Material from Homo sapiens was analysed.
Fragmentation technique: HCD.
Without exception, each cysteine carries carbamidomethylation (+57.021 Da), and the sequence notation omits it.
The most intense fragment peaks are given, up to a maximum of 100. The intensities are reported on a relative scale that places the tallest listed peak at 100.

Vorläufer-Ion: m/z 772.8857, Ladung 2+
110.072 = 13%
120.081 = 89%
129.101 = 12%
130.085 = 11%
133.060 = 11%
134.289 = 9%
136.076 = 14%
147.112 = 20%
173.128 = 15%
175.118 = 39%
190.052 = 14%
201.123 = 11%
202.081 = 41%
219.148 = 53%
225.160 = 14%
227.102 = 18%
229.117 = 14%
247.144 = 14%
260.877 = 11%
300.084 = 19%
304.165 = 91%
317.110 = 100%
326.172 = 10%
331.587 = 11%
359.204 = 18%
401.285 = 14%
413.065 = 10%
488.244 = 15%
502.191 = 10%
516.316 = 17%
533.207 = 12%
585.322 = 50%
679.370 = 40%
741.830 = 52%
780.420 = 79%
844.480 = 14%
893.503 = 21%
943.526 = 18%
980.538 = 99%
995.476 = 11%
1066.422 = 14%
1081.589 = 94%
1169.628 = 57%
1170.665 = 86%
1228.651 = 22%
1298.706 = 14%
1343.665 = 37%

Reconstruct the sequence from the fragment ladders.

Precursor m/z 772.8857, charge 2+, neutral mass 1543.757 Da.

Reading the y ions from the C-terminus, with water plus a proton (19.018) as the start:
y1 175.118: +156.100 = R
y3 401.285: +226.167 = perhaps L/I + L/I
y4 516.316: +115.031 = D
y5 679.370: +163.054 = Y
y6 780.420: +101.050 = T
y7 893.503: +113.083 = L/I
y8 980.538: +87.035 = S
y9 1081.589: +101.051 = T
y10 1228.651: +147.062 = F
y11 1343.665: +115.014 = D
The gap from the last y ion to the whole peptide (MH+) is 201.10, which corresponds to unidentified residues

b ladder as read from the N-terminus, with a proton (1.007) as the base:
b2 202.081: +201.074 = a gap consistent with N + S
b3 317.110: +115.029 = D

Sequence with mass gaps: <gap 201.074>DFTSLTYD<gap 226.167>R. L = Leu or Ile.

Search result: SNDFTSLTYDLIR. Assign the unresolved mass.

201.074: SN, 201.075 by calculation
226.167: LI, 226.168 by calculation
Peptide mass: 1543.752 Da (calculated).

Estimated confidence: 99%
What each peak is:
120.08,imm F
136.08,imm Y
173.13,internal SL-CO
175.12,y1
201.12,internal SL
202.08,b2
229.12,internal DL
300.08,b3-NH3
317.11,b3
401.29,y3
516.32,y4
679.37,y5
780.42,y6
893.50,y7
980.54,y8
1081.59,y9
1228.65,y10
1343.67,y11